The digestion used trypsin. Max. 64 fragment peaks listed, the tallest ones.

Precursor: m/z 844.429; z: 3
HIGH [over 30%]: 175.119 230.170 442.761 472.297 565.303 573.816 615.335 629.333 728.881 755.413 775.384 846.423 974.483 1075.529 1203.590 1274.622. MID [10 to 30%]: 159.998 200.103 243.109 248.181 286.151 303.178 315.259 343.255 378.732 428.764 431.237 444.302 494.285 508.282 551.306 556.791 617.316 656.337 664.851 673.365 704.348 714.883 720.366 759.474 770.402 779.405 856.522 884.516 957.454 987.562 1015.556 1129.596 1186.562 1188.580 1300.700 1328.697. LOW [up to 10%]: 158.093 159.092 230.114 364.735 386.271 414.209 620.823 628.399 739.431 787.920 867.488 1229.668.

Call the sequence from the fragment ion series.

The 3+ precursor ion, m/z 844.429, has neutral mass 2530.265 Da.

y ions in order from the C-terminus, measured from water plus a proton (19.018):
y1 175.119: +156.101 = R
y2 303.178: +128.059 = Q
y3 431.237: +128.059 = Q
y4 617.316: +186.079 = W
y5 704.348: +87.032 = S
y6 775.384: +71.036 = A
y7 846.423: +71.039 = A
y8 974.483: +128.060 = Q
y9 1075.529: +101.046 = T
y10 1203.590: +128.061 = Q
y11 1274.622: +71.032 = A
MH+ - last y ion: 1256.65 = an unassigned stretch

From a start of one proton (1.007), the b ions read from the N-terminal end:
b1 386.271: +385.264 = R with the terminal +229.16
b3 628.399: +242.128 = maybe E + L/I; order not shown
b5 884.516: +256.117 = possibly Q + Q
b6 1015.556: +131.040 = M
b7 1129.596: +114.040 = N
b9 1328.697: +199.101 = maybe A + Q; order not shown

Given the precursor mass, the b ion at 1129.596 and the y ion at 1274.622 break bonds that are 128.06 apart: Q

Reading, N- to C-terminus: [TMT6plex]-R[242.128 Da][256.117 Da]MNQAQTQAASWQQR (unresolved stretches are given as masses).

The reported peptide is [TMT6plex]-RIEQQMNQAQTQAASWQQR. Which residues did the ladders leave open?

242.128 = IE (calculated 242.127)
256.117 = QQ (calculated 256.117)
The whole peptide comes to 2530.266 Da, against 2530.265 measured.

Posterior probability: 99%
Assigned peaks:
- y_1, 175.119
- y_2, 303.178
- y_3, 431.237
- y_4, 617.316
- y_5, 704.348
- y_6, 775.384
- y_7, 846.423
- y_8, 974.483
- y_9, 1075.529
- y_10, 1203.590
- y_11, 1274.622
- b_1, 386.271
- b_3, 628.399
- b_4++, 378.732
- b_5, 884.516
- b_5++, 442.761
- b_6, 1015.556
- b_6++, 508.282
- b_7, 1129.596
- b_7++, 565.303
- b_8++, 629.333
- b_9, 1328.697
- b_9++, 664.851
- b_10++, 728.881
- b_11++, 779.405
- y_1-NH3, 158.093
- y_2-NH3, 286.151
- y_3-NH3, 414.209
- y_8-NH3, 957.454
- y_10-NH3, 1186.562
- b_4-NH3, 739.431
- b_5-NH3, 867.488
- b_7-NH3++, 556.791
- b_8-NH3++, 620.823
- b_9-NH3++, 656.337
- b_10-NH3++, 720.366
- b_11-H2O++, 770.402
- a_5, 856.522
- a_6, 987.562
- a_9, 1300.700
- int(QA), 200.103
- int(QT), 230.114
- int(NQ), 243.109
- immonium W, 159.092
- tag ion, 230.170